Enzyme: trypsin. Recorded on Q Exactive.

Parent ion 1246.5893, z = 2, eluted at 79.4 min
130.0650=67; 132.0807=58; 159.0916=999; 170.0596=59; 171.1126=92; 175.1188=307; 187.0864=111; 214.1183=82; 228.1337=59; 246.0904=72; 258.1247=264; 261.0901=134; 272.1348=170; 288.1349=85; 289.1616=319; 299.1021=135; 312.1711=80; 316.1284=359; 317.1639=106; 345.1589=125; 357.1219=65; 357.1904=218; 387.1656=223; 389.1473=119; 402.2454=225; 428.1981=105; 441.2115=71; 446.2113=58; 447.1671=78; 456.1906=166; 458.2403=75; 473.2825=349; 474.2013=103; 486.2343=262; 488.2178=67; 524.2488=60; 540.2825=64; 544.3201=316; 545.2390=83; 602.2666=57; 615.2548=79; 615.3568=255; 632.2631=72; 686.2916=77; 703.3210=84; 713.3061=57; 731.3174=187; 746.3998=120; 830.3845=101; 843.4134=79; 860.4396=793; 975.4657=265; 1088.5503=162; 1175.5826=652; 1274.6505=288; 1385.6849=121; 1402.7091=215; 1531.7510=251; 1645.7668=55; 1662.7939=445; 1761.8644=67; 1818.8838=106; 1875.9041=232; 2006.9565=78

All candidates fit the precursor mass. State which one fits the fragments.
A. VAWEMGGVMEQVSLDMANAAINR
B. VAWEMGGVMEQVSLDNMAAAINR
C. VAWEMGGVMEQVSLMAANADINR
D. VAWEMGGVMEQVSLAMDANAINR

B, sequence VAWEMGGVMEQVSLDNMAAAINR. Matched fragment ions of the b and y series: 22 for A, 24 for B, 19 for C and 20 for D.

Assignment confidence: 0.99
Annotated peaks:
imm W: 159.0916
b2: 171.1126
y1: 175.1188
int(GGV): 214.1183
int(QV): 228.1337
int(NM): 246.0904
int(AW): 258.1247
int(EM): 261.0901
y2-17: 272.1348
int(GVM): 288.1349
y2: 289.1616
int(WE): 316.1284
int(MGGV): 345.1589
b3: 357.1904
int(AWE): 387.1656
int(MEQ): 389.1473
y3: 402.2454
int(WEM): 447.1671
a4: 458.2403
y4: 473.2825
int(LDNM): 474.2013
b4: 486.2343
int(VMEQ): 488.2178
y5: 544.3201
y6: 615.3568
a7: 703.3210
b7-18: 713.3061
b7: 731.3174
y7: 746.3998
b8: 830.3845
y8-17: 843.4134
y8: 860.4396
y9: 975.4657
y10: 1088.5503
y11: 1175.5826
y12: 1274.6505
y13-17: 1385.6849
y13: 1402.7091
y14: 1531.7510
y15-17: 1645.7668
y15: 1662.7939
y16: 1761.8644
y17: 1818.8838
y18: 1875.9041
y19: 2006.9565